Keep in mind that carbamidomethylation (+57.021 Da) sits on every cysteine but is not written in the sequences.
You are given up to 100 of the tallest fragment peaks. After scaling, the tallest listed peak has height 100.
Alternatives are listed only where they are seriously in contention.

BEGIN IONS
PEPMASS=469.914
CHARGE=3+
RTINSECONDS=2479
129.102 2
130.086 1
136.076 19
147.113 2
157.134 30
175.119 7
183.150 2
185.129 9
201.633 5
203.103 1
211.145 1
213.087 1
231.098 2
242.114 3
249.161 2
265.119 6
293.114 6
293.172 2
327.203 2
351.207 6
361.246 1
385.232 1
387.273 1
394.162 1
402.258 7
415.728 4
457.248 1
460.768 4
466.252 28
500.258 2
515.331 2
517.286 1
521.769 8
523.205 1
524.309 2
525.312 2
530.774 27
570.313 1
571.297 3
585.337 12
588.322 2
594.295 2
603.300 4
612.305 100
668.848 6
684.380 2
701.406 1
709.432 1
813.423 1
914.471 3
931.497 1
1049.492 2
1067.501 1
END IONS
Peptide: ALYETELADARR (confidence 0.99)
Mods: none | Elemental formula: C60H98N18O21 | Bond coverage: 10 of 11 | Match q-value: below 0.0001 | Protein: Lamin-B1 (Lmnb1, A0A8C2QNY5) | Position in protein: 80-91
Annotation: imm. Y (136.08), a2+ (157.13), y1+ (175.12), b2+ (185.13), y3++ (201.63), internal ET-CO (203.10), internal ET-H2O (213.09), internal ET (231.10), internal YE-CO (265.12), internal YE (293.11), y6++ (351.21), y3-NH3+ (385.23), internal YET (394.16), y3+ (402.26), y7++ (415.73), y8-H2O++ (457.25), y8++ (466.25), y4-NH3+ (500.26), y4+ (517.29), y9-H2O++ (521.77), internal YETE (523.21), y9++ (530.77), y5-H2O+ (570.31), y5-NH3+ (571.30), y5+ (588.32), y10-H2O++ (603.30), y10++ (612.31), y11++ (668.85), y6-NH3+ (684.38), y6+ (701.41), y7-NH3+ (813.42), y8-NH3+ (914.47), y8+ (931.50)

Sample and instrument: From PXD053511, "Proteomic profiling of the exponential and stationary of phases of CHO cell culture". The biological source of the sample is Cricetulus griseus. The sample: strain: CHO-K1GS (non-antibody producing); material: cell pellet; medium: CD FortiCHO with 4 mM L-glutamine; treatment: cycloheximide before harvest; dose: 100 µg/ml for 5 min; time: 96 h (exponential phase). Proteolysis: trypsin. The fragmentation method was HCD, and the measurements were made on Orbitrap Eclipse.